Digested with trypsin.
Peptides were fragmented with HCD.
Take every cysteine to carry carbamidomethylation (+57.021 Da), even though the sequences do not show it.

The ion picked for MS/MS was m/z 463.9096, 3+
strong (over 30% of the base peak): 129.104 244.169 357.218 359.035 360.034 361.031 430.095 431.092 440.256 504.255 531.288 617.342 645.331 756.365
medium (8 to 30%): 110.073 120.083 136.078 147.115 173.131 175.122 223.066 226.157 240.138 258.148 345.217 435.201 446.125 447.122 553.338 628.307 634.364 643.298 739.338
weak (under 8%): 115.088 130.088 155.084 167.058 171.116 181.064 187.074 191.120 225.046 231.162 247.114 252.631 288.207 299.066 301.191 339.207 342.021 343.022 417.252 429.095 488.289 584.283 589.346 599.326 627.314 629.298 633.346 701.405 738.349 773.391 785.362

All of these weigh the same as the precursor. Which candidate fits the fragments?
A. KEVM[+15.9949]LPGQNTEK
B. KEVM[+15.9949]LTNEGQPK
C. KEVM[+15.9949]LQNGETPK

Answer: C
The b and y ions that match come to 7 for A, 8 for B and 10 for C.

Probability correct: 0.99
Fragment ions: 129.104: y1-H2O, 130.088: y1-NH3, 147.115: y1, 226.157: y2-H2O, 240.138: b2-H2O, 244.169: y2, 252.631: b4²⁺, 258.148: b2, 339.207: b3-H2O, 345.217: y3, 357.218: b3, 440.256: b4-CH4SO, 504.255: b4, 531.288: y5, 553.338: b5-CH4SO, 589.346: a5, 599.326: b5-H2O, 617.342: b5, 627.314: y6-H2O, 628.307: y6-NH3, 645.331: y6, 756.365: y7-NH3, 773.391: y7